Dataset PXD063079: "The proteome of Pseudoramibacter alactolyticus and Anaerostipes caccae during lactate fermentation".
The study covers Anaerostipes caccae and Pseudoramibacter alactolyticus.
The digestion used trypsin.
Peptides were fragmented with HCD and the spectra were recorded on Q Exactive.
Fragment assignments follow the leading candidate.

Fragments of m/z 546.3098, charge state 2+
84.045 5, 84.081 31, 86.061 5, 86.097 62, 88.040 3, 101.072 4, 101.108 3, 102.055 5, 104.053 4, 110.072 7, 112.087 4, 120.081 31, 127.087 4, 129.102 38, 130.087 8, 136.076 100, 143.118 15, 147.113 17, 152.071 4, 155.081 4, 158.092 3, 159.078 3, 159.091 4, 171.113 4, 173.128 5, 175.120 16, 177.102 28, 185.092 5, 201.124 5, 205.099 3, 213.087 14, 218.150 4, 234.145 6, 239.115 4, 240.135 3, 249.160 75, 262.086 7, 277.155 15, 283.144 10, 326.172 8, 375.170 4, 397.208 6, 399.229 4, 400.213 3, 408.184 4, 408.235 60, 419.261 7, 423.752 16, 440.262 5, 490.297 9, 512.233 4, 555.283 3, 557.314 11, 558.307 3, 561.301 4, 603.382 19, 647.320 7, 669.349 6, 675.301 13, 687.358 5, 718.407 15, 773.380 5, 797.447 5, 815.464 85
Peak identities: 147.113 -> y1, 419.261 -> y4, 490.297 -> y5, 603.382 -> y6, 718.407 -> y7, 815.464 -> y8, 408.235 -> y8 2+, 277.155 -> b2, 129.102 -> y1-H2O, 130.087 -> y1-NH3, 797.447 -> y8-H2O, 399.229 -> y8-H2O 2+, 249.160 -> a2, 159.078 -> int. AS, 185.092 -> int. PD-CO, 213.087 -> int. PD, 326.172 -> int. LPD, 397.208 -> int. PDLA, 84.081 -> immonium K-NH3, 86.097 -> immonium L/I, 88.040 -> immonium D, 101.108 -> immonium K, 136.076 -> immonium Y
Call: YLPDLASGKK
Match confidence: very high
Mods: none
Formula: C50H82N12O15
Precursor mass error: +2.6 ppm
Bonds covered: 6 of 9
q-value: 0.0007
Protein match: Acyl-CoA dehydrogenase, C-terminal domain protein (ANACAC_00253, B0M9N1)
Location: 110-119
Taxon: Anaerostipes caccae
Measured neutral mass: 1090.605 Da
Stretches of unproven order: Y1-L2, S7-K9